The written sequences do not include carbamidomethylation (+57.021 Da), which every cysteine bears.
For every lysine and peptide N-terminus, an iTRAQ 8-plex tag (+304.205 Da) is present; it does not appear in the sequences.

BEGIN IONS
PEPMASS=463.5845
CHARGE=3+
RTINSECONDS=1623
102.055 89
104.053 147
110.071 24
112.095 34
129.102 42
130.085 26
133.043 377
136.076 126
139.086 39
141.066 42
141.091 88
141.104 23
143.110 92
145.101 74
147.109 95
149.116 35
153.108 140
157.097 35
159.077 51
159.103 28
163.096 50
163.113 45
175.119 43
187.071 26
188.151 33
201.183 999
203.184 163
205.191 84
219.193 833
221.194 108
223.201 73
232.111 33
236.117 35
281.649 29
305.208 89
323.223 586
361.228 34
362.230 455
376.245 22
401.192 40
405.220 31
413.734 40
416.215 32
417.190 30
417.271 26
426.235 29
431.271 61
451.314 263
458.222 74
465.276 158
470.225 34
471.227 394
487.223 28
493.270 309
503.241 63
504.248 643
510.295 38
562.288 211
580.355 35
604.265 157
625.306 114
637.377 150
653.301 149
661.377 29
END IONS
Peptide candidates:
* GMCVGEK | very strong, 99%
Modified residues: only the fixed ones | Matched intensity: 28% | Bonds covered: 6 of 6 | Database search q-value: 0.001 | Residues whose order the peaks leave open: none
Peak annotations: 102.06 (E immonium); 104.05 (M immonium); 133.04 (C(cam) immonium); 305.21 (intact tag); 362.23 (b1); 451.31 (y1); 465.28 (a2); 493.27 (b2); 580.36 (y2); 625.31 (a3); 637.38 (y3); 653.30 (b3)

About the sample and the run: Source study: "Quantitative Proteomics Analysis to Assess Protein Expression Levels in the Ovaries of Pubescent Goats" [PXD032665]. Sample species: Capra hircus. Recorded for this sample: strain: Anhui white goat; material: ovary; itraq mix: prepubertal and pubertal ovaries. Proteins were cut into peptides with trypsin. The measurements were made on Q Exactive HF.